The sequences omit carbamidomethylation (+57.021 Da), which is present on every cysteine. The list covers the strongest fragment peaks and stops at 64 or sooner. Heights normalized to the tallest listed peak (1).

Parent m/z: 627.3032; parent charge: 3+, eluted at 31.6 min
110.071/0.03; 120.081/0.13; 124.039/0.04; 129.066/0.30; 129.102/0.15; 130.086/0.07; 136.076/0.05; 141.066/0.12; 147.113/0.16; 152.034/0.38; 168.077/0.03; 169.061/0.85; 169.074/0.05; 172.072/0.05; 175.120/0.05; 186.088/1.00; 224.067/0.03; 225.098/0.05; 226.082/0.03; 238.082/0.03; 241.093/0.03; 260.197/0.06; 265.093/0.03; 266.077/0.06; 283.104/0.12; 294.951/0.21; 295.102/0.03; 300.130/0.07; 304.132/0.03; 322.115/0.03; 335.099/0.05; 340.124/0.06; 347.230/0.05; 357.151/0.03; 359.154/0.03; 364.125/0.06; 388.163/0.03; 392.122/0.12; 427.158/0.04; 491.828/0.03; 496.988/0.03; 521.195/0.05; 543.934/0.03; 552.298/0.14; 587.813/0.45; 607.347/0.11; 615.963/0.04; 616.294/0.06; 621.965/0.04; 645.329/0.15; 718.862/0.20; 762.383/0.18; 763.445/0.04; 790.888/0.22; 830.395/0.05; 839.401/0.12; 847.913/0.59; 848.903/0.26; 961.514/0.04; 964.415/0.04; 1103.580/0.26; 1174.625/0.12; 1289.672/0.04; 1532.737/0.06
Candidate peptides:
1. GQNGSFDAPNERPYSLK	99%
Error: +0.9 ppm; Share of listed intensity explained: 68%; Cleavages seen: 12 of 16; Protein match: CD83 antigen (CD83, Q01151); Observed mass: 1878.888 Da; Order not fixed by the main ion series: G1-Q2, P9-E11, P13-Y14
Interpreted peaks:
110.071/0.03 ?; 120.081/0.13 F immonium; 124.039/0.04 ?; 129.066/0.30 ?; 129.102/0.15 y1-H2O; 130.086/0.07 y1-NH3; 136.076/0.05 Y immonium; 141.066/0.12 ?; 147.113/0.16 y1; 152.034/0.38 ?; 168.077/0.03 b2-H2O; 169.061/0.85 b2-NH3; 169.074/0.05 ?; 172.072/0.05 internal-NG; 175.120/0.05 ?; 186.088/1.00 b2; 224.067/0.03 ?; 225.098/0.05 ?; 226.082/0.03 ?; 238.082/0.03 ?; 241.093/0.03 ?; 260.197/0.06 y2; 265.093/0.03 ?; 266.077/0.06 ?; 283.104/0.12 b3-NH3; 294.951/0.21 ?; 295.102/0.03 ?; 300.130/0.07 b3; 304.132/0.03 ?; 322.115/0.03 ?; 335.099/0.05 ?; 340.124/0.06 b4-NH3; 347.230/0.05 y3; 357.151/0.03 b4; 359.154/0.03 ?; 364.125/0.06 ?; 388.163/0.03 ?; 392.122/0.12 ?; 427.158/0.04 b5-NH3; 491.828/0.03 ?; 496.988/0.03 ?; 521.195/0.05 ?; 543.934/0.03 ?; 552.298/0.14 y9++; 587.813/0.45 y10++; 607.347/0.11 y5; 615.963/0.04 ?; 616.294/0.06 ?; 621.965/0.04 ?; 645.329/0.15 y11++; 718.862/0.20 y12++; 762.383/0.18 y13++; 763.445/0.04 y6; 790.888/0.22 y14++; 830.395/0.05 ?; 839.401/0.12 y15-NH3++; 847.913/0.59 y15++; 848.903/0.26 ?; 961.514/0.04 ?; 964.415/0.04 ?; 1103.580/0.26 y9; 1174.625/0.12 y10; 1289.672/0.04 ?; 1532.737/0.06 ?

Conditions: Sample: Homo sapiens. Enzyme used for proteolysis: trypsin. Fragmentation technique: HCD.